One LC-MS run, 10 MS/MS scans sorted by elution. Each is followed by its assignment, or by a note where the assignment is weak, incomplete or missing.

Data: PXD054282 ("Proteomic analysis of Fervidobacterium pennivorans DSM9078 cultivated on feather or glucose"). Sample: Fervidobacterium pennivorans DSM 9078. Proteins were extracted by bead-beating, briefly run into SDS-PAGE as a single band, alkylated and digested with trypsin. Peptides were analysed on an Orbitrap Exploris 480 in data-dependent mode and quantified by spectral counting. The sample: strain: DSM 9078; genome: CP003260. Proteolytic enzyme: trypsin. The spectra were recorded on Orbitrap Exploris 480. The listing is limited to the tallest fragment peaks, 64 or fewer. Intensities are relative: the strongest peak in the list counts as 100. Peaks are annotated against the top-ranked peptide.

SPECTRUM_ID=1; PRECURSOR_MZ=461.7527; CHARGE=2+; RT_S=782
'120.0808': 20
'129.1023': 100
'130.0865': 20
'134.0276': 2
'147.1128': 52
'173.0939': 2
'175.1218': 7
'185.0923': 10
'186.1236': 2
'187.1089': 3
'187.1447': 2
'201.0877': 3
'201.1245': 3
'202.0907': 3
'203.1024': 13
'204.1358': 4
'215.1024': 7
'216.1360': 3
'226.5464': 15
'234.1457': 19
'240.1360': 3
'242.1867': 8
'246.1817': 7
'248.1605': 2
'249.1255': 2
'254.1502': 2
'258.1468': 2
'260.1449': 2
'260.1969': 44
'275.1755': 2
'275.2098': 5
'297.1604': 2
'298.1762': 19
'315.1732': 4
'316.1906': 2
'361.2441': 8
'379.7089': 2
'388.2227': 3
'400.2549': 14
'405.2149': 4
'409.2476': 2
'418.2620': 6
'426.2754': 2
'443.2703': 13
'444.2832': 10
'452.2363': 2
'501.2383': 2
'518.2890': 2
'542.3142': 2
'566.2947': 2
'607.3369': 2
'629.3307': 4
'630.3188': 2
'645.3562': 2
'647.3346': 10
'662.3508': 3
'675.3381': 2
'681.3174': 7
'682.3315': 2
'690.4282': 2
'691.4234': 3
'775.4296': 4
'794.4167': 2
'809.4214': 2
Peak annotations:
147.1128	y1
275.1755	y2
566.2947	y4
681.3174	y5
809.4214	y6
405.2149	y6(2+)
242.1867	b2
129.1023	y1-H2O
130.0865	y1-NH3
258.1468	y2-NH3
630.3188	b5-H2O
Possible sequences:
1. IKDYQQK (75%)

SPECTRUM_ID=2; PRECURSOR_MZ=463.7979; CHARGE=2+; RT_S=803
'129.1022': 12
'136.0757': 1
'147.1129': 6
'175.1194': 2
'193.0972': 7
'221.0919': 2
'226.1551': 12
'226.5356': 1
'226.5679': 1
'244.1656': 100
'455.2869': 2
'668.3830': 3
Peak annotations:
175.1194	y1
668.3830	y6-NH3
455.2869	precursor-NH3(2+)
Possible sequences:
1. LKSGRPLR (60%)

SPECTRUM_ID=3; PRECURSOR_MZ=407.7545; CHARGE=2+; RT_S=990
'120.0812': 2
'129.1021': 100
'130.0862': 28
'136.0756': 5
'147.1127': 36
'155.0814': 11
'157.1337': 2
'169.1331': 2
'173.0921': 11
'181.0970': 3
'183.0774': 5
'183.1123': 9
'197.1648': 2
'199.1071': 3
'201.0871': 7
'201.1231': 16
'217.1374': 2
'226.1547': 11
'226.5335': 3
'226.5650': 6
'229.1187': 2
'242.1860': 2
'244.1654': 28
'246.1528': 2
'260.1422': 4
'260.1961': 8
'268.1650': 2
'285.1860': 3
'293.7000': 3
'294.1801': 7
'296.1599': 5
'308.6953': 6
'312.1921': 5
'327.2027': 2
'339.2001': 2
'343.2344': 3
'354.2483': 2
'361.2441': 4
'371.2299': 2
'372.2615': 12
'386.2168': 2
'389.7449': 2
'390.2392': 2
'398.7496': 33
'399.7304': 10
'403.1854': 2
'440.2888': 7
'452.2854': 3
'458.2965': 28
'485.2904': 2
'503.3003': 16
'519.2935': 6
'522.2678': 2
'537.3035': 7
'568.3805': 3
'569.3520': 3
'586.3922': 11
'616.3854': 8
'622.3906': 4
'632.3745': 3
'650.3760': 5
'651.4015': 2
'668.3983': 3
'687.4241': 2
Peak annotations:
147.1127	y1
260.1961	y2
361.2441	y3
458.2965	y4
586.3922	y5
293.7000	y5(2+)
343.2344	y6(2+)
229.1187	b2
668.3983	b6
129.1021	y1-H2O
130.0862	y1-NH3
242.1860	y2-H2O
440.2888	y4-H2O
568.3805	y5-H2O
285.1860	y5-NH3(2+)
339.2001	b3-H2O
537.3035	b5-H2O
201.1231	a2
398.7496	precursor-H2O(2+)
294.1801	internal PTL-H2O
312.1921	internal PTL
327.2027	internal KPT
Possible sequences:
1. EVKPTLK (95%)
Monoisotopic mass: 813.4960 Da
Error: -1.9 ppm
Order taken from the database: none
Likely interfering peptide: EALMKPK/2 at m/z 408.74, with b2 201.0871, y2 244.1654, y3 372.2615, y4 503.3003, y5 616.3854, y6 687.4241

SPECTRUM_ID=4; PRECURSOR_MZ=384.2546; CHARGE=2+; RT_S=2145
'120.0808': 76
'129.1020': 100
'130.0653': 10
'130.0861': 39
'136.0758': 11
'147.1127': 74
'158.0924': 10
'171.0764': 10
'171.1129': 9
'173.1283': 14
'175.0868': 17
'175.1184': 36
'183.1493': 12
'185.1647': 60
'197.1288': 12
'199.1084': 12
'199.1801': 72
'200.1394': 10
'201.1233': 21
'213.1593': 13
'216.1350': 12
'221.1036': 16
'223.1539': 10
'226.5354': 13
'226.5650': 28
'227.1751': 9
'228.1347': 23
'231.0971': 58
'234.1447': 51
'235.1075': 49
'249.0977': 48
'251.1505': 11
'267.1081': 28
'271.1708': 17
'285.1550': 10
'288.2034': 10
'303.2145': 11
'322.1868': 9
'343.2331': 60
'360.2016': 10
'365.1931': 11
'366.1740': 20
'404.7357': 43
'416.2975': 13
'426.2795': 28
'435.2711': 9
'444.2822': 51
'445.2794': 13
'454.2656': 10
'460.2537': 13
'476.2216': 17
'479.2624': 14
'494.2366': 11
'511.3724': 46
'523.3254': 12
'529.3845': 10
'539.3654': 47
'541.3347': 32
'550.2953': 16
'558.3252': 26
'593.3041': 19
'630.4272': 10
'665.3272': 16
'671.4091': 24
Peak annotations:
147.1127	y1
343.2331	y3
444.2822	y4
541.3347	y5
271.1708	y5(2+)
227.1751	b2
129.1020	y1-H2O
130.0861	y1-NH3
523.3254	y5-H2O
199.1801	a2
Possible sequences:
1. LLPTPVK (50%)

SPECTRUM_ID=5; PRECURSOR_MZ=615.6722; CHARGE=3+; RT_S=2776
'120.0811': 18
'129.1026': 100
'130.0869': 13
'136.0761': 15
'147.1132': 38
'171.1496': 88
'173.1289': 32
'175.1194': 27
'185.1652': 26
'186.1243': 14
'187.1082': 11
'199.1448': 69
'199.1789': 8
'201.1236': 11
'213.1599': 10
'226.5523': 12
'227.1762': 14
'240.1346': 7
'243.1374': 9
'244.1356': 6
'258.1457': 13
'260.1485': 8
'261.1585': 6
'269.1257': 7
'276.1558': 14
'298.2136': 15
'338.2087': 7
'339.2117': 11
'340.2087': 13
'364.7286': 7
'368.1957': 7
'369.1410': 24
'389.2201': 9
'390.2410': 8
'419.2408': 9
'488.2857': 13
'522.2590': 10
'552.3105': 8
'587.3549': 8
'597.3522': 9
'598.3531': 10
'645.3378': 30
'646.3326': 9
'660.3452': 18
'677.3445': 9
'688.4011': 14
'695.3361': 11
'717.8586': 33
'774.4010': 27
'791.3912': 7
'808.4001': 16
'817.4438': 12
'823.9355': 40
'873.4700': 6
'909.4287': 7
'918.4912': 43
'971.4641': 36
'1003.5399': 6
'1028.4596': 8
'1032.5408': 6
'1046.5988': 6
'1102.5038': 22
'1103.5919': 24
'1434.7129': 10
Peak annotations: none made
Possible sequences: none found

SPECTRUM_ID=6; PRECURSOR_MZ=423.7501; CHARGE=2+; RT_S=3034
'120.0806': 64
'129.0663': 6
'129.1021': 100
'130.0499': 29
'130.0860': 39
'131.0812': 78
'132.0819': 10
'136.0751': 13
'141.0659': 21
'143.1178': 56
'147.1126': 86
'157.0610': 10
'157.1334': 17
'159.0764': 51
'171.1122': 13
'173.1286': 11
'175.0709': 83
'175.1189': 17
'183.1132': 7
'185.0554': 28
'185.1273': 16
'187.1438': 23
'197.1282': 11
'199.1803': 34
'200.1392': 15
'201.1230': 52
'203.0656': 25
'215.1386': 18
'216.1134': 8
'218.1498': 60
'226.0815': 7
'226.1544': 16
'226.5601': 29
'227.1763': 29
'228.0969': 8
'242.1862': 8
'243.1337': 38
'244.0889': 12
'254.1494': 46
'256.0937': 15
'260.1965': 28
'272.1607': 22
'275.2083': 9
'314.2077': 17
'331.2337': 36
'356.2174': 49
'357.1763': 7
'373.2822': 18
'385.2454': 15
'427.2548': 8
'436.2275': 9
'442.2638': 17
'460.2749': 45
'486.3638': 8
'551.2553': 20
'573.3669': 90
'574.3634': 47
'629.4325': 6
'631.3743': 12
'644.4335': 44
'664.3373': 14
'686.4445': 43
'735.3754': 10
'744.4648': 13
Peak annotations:
147.1126	y1
260.1965	y2
373.2822	y3
486.3638	y4
644.4335	y6
203.0656	b2
129.1021	y1-H2O
130.0860	y1-NH3
242.1862	y2-H2O
314.2077	y6-NH3(2+)
185.0554	b2-H2O
256.0937	b3-H2O
175.0709	a2
Possible sequences:
1. DSASLLLK (85%)
Monoisotopic mass: 845.4858 Da
Error: -0.2 ppm
Order taken from the database: D1-S2, A3-S4
Likely interfering peptide: GTLLEIAK/2 at m/z 422.76, with b2 159.0764, y2 218.1498, b3 272.1607, y3 331.2337, b4 385.2454, y4 460.2749, y6 686.4445

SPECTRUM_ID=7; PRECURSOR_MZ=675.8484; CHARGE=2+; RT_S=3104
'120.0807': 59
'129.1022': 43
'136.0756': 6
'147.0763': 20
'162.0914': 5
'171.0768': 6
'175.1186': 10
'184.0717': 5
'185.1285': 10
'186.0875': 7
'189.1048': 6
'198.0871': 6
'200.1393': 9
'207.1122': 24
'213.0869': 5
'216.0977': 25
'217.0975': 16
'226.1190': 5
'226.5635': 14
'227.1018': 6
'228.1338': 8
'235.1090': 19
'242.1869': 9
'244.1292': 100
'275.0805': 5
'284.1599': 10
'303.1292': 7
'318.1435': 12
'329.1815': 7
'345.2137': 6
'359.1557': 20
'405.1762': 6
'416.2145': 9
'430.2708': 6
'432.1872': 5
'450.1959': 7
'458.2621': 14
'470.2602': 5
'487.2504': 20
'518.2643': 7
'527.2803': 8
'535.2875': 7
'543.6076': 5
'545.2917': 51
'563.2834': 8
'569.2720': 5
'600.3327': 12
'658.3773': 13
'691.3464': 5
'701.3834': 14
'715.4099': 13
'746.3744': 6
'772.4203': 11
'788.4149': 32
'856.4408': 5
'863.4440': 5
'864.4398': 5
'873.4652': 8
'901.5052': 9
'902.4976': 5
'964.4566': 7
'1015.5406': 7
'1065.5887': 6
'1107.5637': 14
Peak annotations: none made
Possible sequences: no confident match

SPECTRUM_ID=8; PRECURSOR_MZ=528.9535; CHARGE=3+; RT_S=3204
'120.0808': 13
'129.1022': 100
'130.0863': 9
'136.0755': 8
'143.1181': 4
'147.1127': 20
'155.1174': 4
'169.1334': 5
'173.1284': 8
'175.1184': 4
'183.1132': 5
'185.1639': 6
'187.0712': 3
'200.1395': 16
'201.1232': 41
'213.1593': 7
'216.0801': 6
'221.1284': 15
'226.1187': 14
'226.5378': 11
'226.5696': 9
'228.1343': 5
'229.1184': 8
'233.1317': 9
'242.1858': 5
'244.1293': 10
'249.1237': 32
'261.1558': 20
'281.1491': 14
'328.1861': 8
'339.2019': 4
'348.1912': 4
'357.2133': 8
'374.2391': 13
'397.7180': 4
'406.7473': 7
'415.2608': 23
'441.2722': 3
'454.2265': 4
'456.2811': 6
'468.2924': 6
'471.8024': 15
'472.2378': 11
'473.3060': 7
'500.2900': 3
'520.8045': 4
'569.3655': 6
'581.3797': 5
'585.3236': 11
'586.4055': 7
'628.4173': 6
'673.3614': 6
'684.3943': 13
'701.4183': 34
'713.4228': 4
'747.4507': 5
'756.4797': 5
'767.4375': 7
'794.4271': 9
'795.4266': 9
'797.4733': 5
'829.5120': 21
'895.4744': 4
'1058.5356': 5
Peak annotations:
175.1184	y1
794.4271	y8
397.7180	y8(2+)
895.4744	y9
1058.5356	y10
228.1343	b2
673.3614	b6-NH3
200.1395	a2
136.0755	immonium Y
795.4266	y8+i
Possible sequences:
1. NISIVYTPLHGTGGR (60%)
Likely interfering peptide: DLKDIVLNK/2 at m/z 529.32, with y1 147.1127, b2 229.1184, y2 261.1558, b3 357.2133, y3 374.2391, b4 472.2378, y4 473.3060, b5 585.3236, b6 684.3943, y6 701.4183, b7 797.4733, y7 829.5120

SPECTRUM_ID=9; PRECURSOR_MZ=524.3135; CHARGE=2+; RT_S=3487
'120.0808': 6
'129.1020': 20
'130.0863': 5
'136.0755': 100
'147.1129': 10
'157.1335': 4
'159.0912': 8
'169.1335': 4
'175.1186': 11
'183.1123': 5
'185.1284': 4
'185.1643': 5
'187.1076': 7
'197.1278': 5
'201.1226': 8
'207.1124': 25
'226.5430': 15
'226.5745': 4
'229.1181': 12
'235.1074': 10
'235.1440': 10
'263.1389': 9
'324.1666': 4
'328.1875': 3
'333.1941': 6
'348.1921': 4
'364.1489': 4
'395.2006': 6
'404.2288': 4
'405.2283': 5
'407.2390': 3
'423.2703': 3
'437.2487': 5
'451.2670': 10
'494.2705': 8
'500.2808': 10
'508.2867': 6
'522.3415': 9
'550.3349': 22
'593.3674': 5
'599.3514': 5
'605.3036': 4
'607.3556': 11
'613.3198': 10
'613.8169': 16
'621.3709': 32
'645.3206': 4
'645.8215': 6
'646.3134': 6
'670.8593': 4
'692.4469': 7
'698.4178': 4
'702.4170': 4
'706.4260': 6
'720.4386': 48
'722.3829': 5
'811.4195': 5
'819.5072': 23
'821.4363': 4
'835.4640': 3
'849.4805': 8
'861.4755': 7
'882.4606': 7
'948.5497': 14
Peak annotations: none made
Possible sequences: unknown

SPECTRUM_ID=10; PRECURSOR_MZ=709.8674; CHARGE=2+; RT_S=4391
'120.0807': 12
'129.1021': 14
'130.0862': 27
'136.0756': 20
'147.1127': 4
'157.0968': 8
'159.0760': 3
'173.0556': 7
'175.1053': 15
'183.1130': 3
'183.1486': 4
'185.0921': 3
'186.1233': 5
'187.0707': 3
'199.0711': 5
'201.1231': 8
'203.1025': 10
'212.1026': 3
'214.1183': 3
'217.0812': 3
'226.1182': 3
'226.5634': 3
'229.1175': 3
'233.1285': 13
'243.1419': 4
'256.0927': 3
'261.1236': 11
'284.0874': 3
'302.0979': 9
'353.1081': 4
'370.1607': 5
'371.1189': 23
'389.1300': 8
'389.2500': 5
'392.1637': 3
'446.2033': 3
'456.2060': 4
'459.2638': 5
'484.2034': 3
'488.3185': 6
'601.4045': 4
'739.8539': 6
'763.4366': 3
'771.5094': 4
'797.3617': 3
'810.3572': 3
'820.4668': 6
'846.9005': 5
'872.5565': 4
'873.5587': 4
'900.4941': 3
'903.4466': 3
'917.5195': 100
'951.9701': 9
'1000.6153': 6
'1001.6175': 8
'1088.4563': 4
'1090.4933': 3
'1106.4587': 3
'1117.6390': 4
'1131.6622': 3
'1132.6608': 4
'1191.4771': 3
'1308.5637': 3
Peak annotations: none made
Possible sequences: not identified